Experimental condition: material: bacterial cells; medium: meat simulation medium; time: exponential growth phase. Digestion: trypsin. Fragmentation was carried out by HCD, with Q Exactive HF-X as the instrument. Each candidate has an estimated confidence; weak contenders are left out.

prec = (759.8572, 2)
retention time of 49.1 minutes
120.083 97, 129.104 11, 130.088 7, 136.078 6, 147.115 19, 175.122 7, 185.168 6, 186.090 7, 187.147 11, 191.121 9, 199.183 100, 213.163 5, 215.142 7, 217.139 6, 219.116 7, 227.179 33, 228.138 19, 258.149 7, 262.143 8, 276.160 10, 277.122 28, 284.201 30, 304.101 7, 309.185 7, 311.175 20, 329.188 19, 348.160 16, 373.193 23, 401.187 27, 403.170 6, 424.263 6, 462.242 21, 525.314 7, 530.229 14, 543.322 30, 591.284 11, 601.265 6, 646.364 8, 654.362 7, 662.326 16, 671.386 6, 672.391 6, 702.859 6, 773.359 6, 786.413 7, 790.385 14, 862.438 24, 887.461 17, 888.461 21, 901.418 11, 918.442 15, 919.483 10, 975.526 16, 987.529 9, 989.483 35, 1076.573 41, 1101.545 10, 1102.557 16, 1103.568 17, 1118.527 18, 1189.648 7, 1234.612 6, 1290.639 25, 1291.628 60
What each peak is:
mz,ion
147.115,y1+ +K
276.160,y2+ +E
462.242,y3+ +W
591.284,y4+ +E
662.326,y5+ +A
790.385,y6+ +Q
918.442,y7+ +Q
989.483,y8+ +A
1118.527,y9+ +E
401.187,b4+
530.229,b5+ +E
601.265,b6+ +A
129.104,y1-H2O+
130.088,y1-NH3+
258.149,y2-H2O+
773.359,y6-NH3+
901.418,y7-NH3+
373.193,a4+
348.160,int. AFE
120.083,F immonium
Best hit: [-17.0265]-QAAFEAQQAEWEK (secure, 99%)
Monoisotopic mass: 1517.6787 Da
Further peaks fit a co-eluting peptide: LNTITITDAETAVR (2+), giving y1+ 175.122, b2+ 228.138, b3+ 329.188, b5+ 543.322, y6+ 646.364, y8+ 862.438, y9+ 975.526, y10+ 1076.573